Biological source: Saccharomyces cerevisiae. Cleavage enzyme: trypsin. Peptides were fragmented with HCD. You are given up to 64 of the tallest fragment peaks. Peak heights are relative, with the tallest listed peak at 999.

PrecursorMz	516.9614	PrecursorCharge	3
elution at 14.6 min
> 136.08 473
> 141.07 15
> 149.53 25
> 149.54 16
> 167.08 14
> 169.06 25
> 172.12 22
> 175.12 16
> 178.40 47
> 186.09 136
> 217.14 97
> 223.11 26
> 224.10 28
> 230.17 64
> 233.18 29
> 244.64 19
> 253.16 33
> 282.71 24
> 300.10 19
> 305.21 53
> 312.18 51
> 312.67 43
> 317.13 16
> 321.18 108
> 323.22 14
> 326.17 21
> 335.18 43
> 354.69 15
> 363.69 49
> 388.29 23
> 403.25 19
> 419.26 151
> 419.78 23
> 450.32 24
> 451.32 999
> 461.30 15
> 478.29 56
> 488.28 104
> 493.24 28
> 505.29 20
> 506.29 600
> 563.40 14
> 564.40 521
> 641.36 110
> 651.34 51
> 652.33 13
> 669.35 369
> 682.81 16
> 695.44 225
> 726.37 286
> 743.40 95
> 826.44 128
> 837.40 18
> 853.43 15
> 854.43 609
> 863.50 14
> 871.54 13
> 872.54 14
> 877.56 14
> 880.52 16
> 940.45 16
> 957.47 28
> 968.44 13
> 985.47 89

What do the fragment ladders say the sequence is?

At charge 3+, a precursor m/z of 516.9614 gives a neutral mass of 1547.862 Da.

y-ion series, C-terminus onward, starting at 19.018 (water plus a proton):
y1 451.32: +432.30 = K(+304.21)
y2 564.40: +113.08 = L/I
y3 695.44: +131.04 = M
y5 880.52: +185.08 = possibly A + N, or G + Q
MH+ - last y ion: 668.35 = an unresolved gap

b series (read from the N-terminus; start 1.007, a proton):
b1 419.26: +418.25 = N with the terminal +304.21
b2 506.29: +87.03 = S
b3 669.35: +163.06 = Y
b4 726.37: +57.02 = G
b5 854.43: +128.06 = Q
b6 985.47: +131.04 = M
Remaining mass between the last b ion and MH+ - H2O: 545.39 = possibly K(+304.21) + L/I

The spectrum matches (+304.21)-NSYGQMIK(+304.21), whose calculated mass is 1547.863 Da. Note that the steps do not separate L from I.

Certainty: 0.99
Fragment assignments:
* 136.08 = Imm-Y
* 186.09 = GQ internal
* 282.71 = y2 2+
* 305.21 = tag ion
* 317.13 = GQM internal
* 419.26 = b1
* 451.32 = y1
* 478.29 = a2
* 488.28 = b2-H2O
* 506.29 = b2
* 564.40 = y2
* 641.36 = a3
* 651.34 = b3-H2O
* 652.33 = b3-NH3
* 669.35 = b3
* 695.44 = y3
* 726.37 = b4
* 826.44 = a5
* 837.40 = b5-NH3
* 854.43 = b5
* 863.50 = y5-NH3
* 880.52 = y5
* 957.47 = a6
* 968.44 = b6-NH3
* 985.47 = b6